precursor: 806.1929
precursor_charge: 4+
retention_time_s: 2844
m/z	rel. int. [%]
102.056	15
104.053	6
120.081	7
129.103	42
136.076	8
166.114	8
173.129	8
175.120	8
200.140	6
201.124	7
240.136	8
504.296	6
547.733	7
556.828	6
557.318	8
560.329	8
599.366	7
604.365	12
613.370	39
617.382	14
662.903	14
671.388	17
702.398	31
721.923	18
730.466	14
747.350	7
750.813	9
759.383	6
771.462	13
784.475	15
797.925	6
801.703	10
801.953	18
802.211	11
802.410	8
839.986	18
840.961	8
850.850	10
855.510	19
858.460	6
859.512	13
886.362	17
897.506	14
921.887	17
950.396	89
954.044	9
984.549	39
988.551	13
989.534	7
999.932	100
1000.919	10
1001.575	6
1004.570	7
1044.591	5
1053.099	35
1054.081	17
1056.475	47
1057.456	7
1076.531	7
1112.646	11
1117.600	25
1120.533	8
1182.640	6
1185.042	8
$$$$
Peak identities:
1053.099,y18 2+
702.398,y18 3+
1117.600,b9
839.986,y14 2+
801.953,p-NH3 4+
721.923,y12 2+
102.056,imm(E)
730.466,b6
897.506,y15 2+
617.382,b5
771.462,y13 2+
859.512,b7
988.551,b8
802.211,p-NH3 4+ iso1
801.703,p-H2O 4+
954.044,y16 2+
560.329,y14 3+
166.114,y2 2+
136.076,imm(Y)
175.120,y1
1004.570,y17 2+
599.366,b5-H2O
504.296,b4
1044.591,y18-NH3 2+
Peptide matches:
  RYAILIEEEPTLDHVLSLNIESILERR, highly likely
Modified residues: none | Error: -1.0 ppm | Bonds covered: 14 of 26 | Observed mass: 3220.742 Da | Order taken from the database: R1-I4, L16-E25

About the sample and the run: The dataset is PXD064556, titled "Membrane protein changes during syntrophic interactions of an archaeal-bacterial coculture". The study's record names Nitratidesulfovibrio vulgaris str. Hildenborough and Methanococcus maripaludis S2. Sample conditions: material: whole cells; medium: CCMA medium, anaerobic, 37 °C; time: stationary phase. enzyme=trypsin. Instrument: Orbitrap Exploris 480 (fragmentation by HCD).